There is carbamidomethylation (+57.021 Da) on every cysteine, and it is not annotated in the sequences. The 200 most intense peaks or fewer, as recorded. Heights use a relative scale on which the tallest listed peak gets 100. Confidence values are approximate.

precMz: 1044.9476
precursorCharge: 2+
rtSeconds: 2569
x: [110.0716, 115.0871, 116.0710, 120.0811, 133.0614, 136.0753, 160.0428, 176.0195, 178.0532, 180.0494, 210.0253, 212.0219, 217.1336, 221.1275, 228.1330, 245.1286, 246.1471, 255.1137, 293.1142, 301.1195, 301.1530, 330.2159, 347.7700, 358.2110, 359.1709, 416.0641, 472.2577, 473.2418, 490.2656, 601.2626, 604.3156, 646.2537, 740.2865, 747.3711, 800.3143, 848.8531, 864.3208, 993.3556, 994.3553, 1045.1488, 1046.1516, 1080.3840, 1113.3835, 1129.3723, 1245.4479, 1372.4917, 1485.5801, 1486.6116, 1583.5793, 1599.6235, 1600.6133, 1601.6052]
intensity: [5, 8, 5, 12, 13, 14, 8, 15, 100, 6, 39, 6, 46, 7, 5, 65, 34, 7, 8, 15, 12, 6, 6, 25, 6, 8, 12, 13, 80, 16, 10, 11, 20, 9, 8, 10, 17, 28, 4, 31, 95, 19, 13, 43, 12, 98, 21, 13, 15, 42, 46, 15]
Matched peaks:
| m/z | ion |
|---|---|
| 110.0716 | imm. H |
| 120.0811 | imm. F |
| 133.0614 | y1 |
| 136.0753 | imm. Y |
| 217.1336 | internal PF-CO |
| 228.1330 | y2-H2O |
| 245.1286 | internal PF |
| 246.1471 | y2 |
| 293.1142 | b2 |
| 358.2110 | internal PFI |
| 359.1709 | internal NPF |
| 472.2577 | y4-H2O |
| 473.2418 | y4-NH3 |
| 490.2656 | y4 |
| 604.3156 | y5 |
| 646.2537 | b5 |
| 800.3143 | b13 2+ |
| 848.8531 | b14 2+ |
| 864.3208 | b7 |
| 993.3556 | b8 |
| 994.3553 | b8 isotope |
| 1080.3840 | b9 |
| 1372.4917 | b11 |
| 1485.5801 | b12 |
| 1599.6235 | b13 |
| 1600.6133 | b13 isotope |
| 1601.6052 | b13 2nd isotope |
Candidates: {"YESHESMESYELNPFIN": "99%"}
Modified residues: none
Molecular formula: C92H129N21O33S
Monoisotopic mass: 2087.8782 Da
Precursor error: +1.2 ppm
Intensity explained: 57%
Cleavages seen: 11 of 16
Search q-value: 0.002
Species: Homo sapiens
Measured neutral mass: 2087.881 Da
Residues whose order the peaks leave open: Y1-E2, S3-E5, S6-M7, Y10-E11

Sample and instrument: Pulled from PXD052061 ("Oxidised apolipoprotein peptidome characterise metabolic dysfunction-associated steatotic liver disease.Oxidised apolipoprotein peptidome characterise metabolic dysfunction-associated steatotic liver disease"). Sample from Homo sapiens. Recorded for this sample: material: serum. Take into account that no protease digestion was applied to these peptides. Analysis was carried out on Q Exactive.